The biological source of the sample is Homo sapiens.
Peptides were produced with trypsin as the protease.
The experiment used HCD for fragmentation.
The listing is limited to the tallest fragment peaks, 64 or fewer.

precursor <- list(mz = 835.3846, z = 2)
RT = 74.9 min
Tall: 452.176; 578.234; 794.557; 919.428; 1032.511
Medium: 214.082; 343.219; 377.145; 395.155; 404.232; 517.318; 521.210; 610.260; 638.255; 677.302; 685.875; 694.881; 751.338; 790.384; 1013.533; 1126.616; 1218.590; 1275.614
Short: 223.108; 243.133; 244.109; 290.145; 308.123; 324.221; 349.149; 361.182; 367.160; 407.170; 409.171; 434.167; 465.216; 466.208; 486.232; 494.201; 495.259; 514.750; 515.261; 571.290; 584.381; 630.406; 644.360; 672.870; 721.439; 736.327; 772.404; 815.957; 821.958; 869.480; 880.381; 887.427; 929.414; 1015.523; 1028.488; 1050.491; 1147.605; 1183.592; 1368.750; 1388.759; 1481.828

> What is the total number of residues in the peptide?
14 residues long.

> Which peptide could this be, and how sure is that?
(carb)-TSYGWIEIVGC(cam)ADR 0.99

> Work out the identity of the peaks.
290.15 [y2], 361.18 [y3], 521.21 [y4], 578.23 [y5], 677.30 [y6], 790.38 [y7], 919.43 [y8], 1032.51 [y9], 1218.59 [y10], 1275.61 [y11], 395.16 [b3], 452.18 [b4], 638.26 [b5], 751.34 [b6], 880.38 [b7], 214.08 [b2-H2O], 377.15 [b3-H2O], 434.17 [b4-H2O], 367.16 [a3], 610.26 [a5], 243.13 [int IE], 244.11 [int GW], 308.12 [int SYG], 407.17 [int YGW], 486.23 [int GWIE], 494.20 [int SYGW]

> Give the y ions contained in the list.
y2, y3, y4, y5, y6, y7, y8, y9, y10 and y11.

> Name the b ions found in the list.
b3, b4, b5, b6 and b7.